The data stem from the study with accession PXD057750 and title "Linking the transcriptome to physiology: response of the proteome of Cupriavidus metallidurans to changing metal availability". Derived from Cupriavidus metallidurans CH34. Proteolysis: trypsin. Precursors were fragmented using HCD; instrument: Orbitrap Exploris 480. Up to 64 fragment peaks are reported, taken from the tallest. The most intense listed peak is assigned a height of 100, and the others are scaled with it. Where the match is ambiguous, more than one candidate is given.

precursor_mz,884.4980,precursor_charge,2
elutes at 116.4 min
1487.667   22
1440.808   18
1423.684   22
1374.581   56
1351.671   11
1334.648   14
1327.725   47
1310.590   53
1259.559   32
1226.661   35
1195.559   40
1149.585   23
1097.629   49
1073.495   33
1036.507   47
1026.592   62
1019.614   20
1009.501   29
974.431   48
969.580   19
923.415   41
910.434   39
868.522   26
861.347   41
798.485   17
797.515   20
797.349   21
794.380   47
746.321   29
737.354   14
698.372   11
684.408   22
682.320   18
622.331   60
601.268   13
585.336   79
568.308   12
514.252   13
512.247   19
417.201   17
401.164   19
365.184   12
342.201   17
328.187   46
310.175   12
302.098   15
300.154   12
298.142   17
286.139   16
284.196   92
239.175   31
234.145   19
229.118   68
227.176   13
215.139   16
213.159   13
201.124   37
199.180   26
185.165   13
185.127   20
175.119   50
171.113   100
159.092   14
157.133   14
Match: EVVLTEAGTALVPALER
Confidence in the match: almost certain
Modified residues: none; Calculated mass: 1766.9778 Da; Precursor mass error: +2.1 ppm; Share of listed intensity explained: 35%; Bonds covered: 11 of 16; Source protein: DNA-binding transcriptional regulator (LysR-family) (Rmet_0528, Q1LR12); Location: 56-72; Organism: Cupriavidus metallidurans; Precursor neutral mass: 1766.981 Da
What each peak is: 175.119: y1; 585.336: y5; 684.408: y6; 868.522: y8; 969.580: y9; 1026.592: y10; 1097.629: y11; 1226.661: y12; 1327.725: y13; 1440.808: y14; 229.118: b2; 328.187: b3; 568.308: y5-NH3; 310.175: b3-H2O; 201.124: a2; 284.196: int(ALV)